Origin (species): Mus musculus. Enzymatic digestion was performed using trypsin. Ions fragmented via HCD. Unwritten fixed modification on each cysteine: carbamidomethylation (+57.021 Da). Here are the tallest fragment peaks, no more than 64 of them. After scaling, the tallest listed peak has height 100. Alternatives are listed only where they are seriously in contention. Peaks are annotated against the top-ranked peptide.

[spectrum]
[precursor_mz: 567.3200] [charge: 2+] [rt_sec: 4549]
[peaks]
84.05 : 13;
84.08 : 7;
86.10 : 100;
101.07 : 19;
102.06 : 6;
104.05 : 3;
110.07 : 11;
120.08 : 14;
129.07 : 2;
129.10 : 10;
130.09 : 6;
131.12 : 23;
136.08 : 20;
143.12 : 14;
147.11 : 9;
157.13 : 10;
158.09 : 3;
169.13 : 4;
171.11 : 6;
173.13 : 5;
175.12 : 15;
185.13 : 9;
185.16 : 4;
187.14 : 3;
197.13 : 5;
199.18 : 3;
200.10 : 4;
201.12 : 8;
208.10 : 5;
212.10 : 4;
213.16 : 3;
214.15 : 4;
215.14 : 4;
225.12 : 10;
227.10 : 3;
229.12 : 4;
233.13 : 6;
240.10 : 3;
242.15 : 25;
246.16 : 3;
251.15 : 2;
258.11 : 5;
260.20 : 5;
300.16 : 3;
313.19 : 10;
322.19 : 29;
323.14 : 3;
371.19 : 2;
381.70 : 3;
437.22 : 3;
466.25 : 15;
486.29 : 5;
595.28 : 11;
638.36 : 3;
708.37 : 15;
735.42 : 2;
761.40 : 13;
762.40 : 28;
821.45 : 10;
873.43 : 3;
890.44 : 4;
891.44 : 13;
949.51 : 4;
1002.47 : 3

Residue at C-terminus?
R, that is, arginine.

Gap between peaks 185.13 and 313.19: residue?
The distance between the peaks is 128.06, which fits the residue mass of glutamine (Q), 128.06.

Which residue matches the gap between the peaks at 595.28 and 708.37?
For a gap of 113.09, the match is leucine or isoleucine (L/I), with residue mass 113.08.

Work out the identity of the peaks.
86.10 = imm L/I; 136.08 = imm Y; 101.07 = imm Q; 175.12 = y1; 708.37 = y6; 466.25 = y4; 84.05 = imm E-H2O; 595.28 = y5; 821.45 = y7; 313.19 = b3; 157.13 = a2; 185.13 = b2; 102.06 = imm E; 949.51 = y8; 246.16 = y2; 158.09 = y1-NH3; 300.16 = internal LEG

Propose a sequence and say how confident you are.
LAQLLEGYAR
Match confidence: confident, 99%
Likely also present: LQEPNLDFR (2+), giving 242.15 = b2; 322.19 = y2; 371.19 = b3; 437.22 = y3; 761.40 = y6; 890.44 = y7